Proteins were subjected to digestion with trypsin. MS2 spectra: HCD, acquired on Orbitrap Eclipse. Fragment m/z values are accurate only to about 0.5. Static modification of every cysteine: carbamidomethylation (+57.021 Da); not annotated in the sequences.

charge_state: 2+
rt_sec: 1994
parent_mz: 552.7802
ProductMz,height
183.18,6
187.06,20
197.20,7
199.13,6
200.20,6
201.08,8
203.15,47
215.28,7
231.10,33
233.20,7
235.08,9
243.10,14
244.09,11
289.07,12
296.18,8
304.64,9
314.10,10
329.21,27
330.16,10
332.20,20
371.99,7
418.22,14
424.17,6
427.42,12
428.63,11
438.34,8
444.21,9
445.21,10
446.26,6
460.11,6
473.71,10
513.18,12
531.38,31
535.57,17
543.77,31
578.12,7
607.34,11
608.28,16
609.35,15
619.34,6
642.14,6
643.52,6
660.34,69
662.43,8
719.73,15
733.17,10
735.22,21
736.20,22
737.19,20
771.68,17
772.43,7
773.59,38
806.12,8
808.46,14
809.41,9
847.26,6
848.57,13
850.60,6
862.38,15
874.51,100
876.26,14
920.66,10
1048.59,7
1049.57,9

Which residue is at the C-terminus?
Arginine (R).

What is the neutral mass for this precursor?
The m/z less the proton mass (1.00728), all multiplied by 2, is 1103.546 Da.

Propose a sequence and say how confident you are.
TETLELENR
Certainty: 0.99

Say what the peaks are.
203.15 (a(2)), 231.10 (b(2)), 289.07 (y(2)), 314.10 (b(3)-H2O), 332.20 (b(3)), 418.22 (y(3)), 445.21 (b(4)), 531.38 (y(4)), 543.77 (p-H2O 2+), 660.34 (y(5)), 773.59 (y(6)), 874.51 (y(7))

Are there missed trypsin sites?
There are none.